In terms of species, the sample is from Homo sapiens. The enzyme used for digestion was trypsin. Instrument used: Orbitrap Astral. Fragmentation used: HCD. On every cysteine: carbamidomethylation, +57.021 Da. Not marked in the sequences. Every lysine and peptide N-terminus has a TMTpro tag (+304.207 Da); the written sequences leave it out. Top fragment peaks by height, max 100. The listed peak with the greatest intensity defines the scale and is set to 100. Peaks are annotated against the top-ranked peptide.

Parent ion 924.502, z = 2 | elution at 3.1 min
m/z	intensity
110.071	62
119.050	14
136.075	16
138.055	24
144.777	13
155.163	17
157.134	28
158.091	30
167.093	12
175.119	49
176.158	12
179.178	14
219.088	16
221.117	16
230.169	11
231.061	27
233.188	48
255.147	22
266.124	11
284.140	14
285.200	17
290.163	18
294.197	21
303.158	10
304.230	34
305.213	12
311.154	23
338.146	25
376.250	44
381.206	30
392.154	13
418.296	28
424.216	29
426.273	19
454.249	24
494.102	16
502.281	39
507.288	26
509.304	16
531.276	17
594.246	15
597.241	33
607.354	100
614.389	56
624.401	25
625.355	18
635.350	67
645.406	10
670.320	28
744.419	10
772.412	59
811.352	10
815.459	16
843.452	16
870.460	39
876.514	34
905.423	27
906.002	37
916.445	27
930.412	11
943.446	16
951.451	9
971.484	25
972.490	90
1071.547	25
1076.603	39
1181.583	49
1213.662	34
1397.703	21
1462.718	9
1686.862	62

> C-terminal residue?
Lysine (K)

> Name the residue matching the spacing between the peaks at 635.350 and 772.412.
Observed 137.062, residue mass 137.059, matched to histidine (H).

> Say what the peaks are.
607.354: a3, 972.490: b6, 635.350: b3, 110.071: immonium H, 772.412: b4, 614.389: y2, 376.250: b1, 1076.603: y6, 1213.662: y7, 876.514: y4, 507.288: b2, 338.146: int. HAE, 1071.547: b7, 1397.703: b9, 843.452: b5, 136.075: immonium Y, 305.213: intact tag, 744.419: a4

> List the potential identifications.
AMQHAEVYYK [confident]